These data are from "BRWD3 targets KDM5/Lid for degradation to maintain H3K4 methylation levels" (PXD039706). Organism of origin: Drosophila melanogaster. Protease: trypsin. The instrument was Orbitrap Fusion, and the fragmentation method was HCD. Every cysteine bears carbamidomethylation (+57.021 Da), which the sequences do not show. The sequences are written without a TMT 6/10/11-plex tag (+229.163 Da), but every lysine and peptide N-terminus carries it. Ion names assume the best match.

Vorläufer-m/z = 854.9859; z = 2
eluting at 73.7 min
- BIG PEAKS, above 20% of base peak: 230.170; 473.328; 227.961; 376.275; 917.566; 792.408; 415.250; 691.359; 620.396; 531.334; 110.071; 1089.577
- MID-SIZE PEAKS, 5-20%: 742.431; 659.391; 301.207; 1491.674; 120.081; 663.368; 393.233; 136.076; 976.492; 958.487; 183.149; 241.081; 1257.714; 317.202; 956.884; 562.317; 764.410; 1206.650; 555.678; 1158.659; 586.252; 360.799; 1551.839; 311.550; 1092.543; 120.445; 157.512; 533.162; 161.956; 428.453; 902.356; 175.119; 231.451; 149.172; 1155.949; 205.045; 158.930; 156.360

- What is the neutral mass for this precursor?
  Applying (m/z − 1.00728) × 2 yields 1707.957 Da.

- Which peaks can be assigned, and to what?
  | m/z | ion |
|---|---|
| 376.28 | y1 |
| 473.33 | y2 |
| 620.40 | y3 |
| 917.57 | y6 |
| 301.21 | b1 |
| 415.25 | b2 |
| 562.32 | b3 |
| 691.36 | b4 |
| 792.41 | b5 |
| 976.49 | b7 |
| 1089.58 | b8 |
| 958.49 | b7-H2O |
| 663.37 | a4 |
| 764.41 | a5 |
| 120.08 | F immonium |
| 230.17 | intact tag |

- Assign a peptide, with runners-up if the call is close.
  ANFETPSIFPK, 99%

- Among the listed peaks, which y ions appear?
  y1, y2, y3 and y6.

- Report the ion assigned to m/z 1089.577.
  The signal at m/z 1089.577 is annotated b8: the first 8 residues (ANFETPSI), charge 1+.